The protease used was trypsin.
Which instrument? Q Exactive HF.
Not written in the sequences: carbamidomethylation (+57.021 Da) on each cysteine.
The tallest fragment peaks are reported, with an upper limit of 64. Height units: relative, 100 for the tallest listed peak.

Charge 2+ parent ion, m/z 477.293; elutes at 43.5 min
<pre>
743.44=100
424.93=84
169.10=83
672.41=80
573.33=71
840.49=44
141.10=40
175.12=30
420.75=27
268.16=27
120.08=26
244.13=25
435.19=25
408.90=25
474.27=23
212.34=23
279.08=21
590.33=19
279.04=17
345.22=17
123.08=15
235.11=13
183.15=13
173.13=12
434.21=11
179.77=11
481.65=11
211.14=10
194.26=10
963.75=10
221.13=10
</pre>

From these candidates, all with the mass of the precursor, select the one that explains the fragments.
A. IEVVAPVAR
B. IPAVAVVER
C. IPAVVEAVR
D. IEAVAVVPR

C, that is, IPAVVEAVR. Matched fragment ions of the b and y series: 4 for A, 7 for B, 9 for C and 3 for D.

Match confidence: high, 99%
Annotated peaks: 141.10 [internal PA-CO], 169.10 [internal PA], 175.12 [y1], 183.15 [a2], 211.14 [b2], 268.16 [internal PAV], 345.22 [y3], 420.75 [y8++], 474.27 [y4], 573.33 [y5], 672.41 [y6], 743.44 [y7], 840.49 [y8]